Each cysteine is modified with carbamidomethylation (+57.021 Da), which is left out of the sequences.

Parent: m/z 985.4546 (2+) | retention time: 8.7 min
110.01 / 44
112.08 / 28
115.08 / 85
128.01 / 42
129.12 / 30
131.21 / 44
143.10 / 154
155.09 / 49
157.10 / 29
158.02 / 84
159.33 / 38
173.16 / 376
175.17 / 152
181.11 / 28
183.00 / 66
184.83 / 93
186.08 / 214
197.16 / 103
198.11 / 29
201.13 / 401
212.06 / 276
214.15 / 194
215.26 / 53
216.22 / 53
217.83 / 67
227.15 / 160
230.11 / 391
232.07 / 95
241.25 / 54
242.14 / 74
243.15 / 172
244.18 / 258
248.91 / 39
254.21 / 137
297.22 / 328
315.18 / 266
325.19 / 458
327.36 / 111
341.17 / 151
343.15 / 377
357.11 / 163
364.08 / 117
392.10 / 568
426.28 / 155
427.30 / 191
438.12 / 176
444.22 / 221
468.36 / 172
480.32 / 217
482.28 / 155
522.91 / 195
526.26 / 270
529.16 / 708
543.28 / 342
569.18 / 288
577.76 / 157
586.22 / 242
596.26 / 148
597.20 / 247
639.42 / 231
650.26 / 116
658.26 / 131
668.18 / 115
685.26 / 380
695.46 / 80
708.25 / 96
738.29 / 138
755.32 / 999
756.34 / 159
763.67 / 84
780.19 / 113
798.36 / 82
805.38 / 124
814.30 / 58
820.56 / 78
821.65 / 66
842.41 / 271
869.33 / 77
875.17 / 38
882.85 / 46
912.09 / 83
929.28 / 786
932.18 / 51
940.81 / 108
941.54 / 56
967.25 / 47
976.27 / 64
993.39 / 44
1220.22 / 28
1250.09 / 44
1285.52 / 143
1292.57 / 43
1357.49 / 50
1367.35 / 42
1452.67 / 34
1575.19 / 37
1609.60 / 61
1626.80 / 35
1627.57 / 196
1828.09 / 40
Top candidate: AASIENVLQDSSPEHCGR
ID confidence: very high
Mods: only the fixed ones | Molecular formula: C79H128N26O31S | Theoretical neutral mass: 1968.8960 Da | Precursor mass error: -0.7 ppm | Intensity explained: 54% | Backbone bonds with an ion: 15 of 17 | Observed mass: 1968.895 Da
Peak annotations: {"755.32": "y6", "929.28": "y8", "529.16": "y4", "392.10": "y3", "325.19": "b4-H2O", "230.11": "b3", "685.26": "b7", "343.15": "b4", "569.18": "b6-NH3", "212.06": "b3-H2O", "842.41": "y7", "315.18": "a4", "586.22": "b6", "444.22": "a5", "1627.57": "y14", "522.91": "y9²⁺", "214.15": "y2-H2O", "756.34": "y6 isotope", "577.76": "y10-H2O²⁺", "143.10": "b2", "175.17": "y1", "1285.52": "y11", "738.29": "y6-NH3", "658.26": "y5", "805.38": "y14-H2O²⁺", "668.18": "b7-NH3", "232.07": "y2", "115.08": "a2", "158.02": "y1-NH3", "798.36": "b8", "1609.60": "y14-H2O", "814.30": "y14²⁺", "110.01": "imm. H", "157.10": "y1-H2O"}

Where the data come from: Digested with trypsin. Acquisition was done on Orbitrap Fusion Lumos. Expect fragment mass errors of up to 0.5 m/z.